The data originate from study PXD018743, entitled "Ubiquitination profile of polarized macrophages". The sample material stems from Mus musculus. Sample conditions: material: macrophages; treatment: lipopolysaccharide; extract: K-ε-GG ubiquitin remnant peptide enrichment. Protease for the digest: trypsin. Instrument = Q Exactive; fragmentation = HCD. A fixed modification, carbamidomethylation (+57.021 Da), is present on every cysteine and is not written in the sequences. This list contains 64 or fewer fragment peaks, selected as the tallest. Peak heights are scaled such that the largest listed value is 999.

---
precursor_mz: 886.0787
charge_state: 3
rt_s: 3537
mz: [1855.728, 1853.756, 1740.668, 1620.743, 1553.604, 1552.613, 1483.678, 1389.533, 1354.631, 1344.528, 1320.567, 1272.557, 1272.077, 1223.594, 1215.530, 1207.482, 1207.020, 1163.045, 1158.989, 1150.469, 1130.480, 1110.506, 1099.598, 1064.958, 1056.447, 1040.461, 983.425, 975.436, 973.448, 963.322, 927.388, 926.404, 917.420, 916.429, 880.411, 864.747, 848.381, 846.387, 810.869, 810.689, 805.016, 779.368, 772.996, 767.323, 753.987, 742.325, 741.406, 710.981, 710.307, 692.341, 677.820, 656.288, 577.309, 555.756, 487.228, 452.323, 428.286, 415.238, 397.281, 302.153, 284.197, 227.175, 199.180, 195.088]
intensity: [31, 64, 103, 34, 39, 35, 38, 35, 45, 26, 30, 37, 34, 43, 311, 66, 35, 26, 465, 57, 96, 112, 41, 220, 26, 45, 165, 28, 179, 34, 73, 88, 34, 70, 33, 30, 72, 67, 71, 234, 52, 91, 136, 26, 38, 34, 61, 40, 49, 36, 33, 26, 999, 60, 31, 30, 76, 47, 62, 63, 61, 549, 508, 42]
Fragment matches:
| m/z | ion |
|---|---|
| 195.088 | int HG |
| 199.180 | a2 |
| 227.175 | b2 |
| 284.197 | int LIG |
| 302.153 | int IGM |
| 397.281 | b4 |
| 415.238 | int LIGM |
| 487.228 | y9^2 |
| 555.756 | y10^2 |
| 577.309 | y5 |
| 677.820 | y12^2 |
| 692.341 | y6 |
| 772.996 | y20^3 |
| 779.368 | y7 |
| 810.689 | y21^3 |
| 810.869 | y14^2 |
| 846.387 | y15^2 |
| 848.381 | y22^3 |
| 880.411 | parent-NH3^3 |
| 916.429 | y8 |
| 926.404 | y16^2 |
| 973.448 | y9 |
| 983.425 | y17^2 |
| 1040.461 | b18^2 |
| 1056.447 | y18-NH3^2 |
| 1064.958 | y18^2 |
| 1110.506 | y10 |
| 1130.480 | y19^2 |
| 1150.469 | y20-NH3^2 |
| 1158.989 | y20^2 |
| 1207.020 | y21-NH3^2 |
| 1215.530 | y21^2 |
| 1223.594 | y11 |
| 1272.077 | y22^2 |
| 1354.631 | y12 |
| 1483.678 | y13 |
| 1620.743 | y14 |
Peptide: ILIGMYNCAHEMLHGHSDPSFAR, probability 0.99
PTMs: only the fixed ones
Theoretical neutral mass: 2655.2145 Da
Mass error: -0.1 ppm
Bond coverage: 18 of 22
Protein: Nck-associated protein 1-like (Nckap1l, Q8K1X4)
Organism: Mus musculus
Neutral mass: 2655.214 Da